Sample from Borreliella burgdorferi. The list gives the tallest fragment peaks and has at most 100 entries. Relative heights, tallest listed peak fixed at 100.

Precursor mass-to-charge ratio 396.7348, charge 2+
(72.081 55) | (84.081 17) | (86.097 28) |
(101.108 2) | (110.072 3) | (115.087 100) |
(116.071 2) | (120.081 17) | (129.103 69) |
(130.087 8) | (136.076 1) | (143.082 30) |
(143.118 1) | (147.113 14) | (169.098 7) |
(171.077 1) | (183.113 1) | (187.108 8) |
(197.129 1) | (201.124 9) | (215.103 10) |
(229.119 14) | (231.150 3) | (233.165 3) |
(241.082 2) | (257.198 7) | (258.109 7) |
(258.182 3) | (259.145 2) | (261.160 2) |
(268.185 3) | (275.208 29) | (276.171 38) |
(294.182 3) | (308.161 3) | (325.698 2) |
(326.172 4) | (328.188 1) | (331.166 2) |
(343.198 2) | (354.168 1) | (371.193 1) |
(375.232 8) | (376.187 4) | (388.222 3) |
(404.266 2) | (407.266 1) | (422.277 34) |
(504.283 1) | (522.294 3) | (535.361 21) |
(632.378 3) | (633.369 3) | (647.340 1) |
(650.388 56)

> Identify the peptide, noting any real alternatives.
{"AAN(+0.98)FLKK": 0.85, "AAN(+0.98)LFKK": 0.10}
The order of two neighbouring residues is in doubt.

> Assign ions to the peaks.
mz,ion
147.113,y1
275.208,y2
535.361,y4
268.185,y4 2+
650.388,y5
325.698,y5 2+
143.082,b2
258.109,b3
129.103,y1-H2O
130.087,y1-NH3
257.198,y2-H2O
258.182,y2-NH3
241.082,b3-NH3
115.087,a2
388.222,prec-NH3 2+
233.165,int FL-CO
261.160,int FL
376.187,int N(+0.98)FL
504.283,int N(+0.98)FLK
84.081,Imm-K-NH3
86.097,Imm-L/I
101.108,Imm-K
120.081,Imm-F

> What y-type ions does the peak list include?
y1, y2, y4 and y5.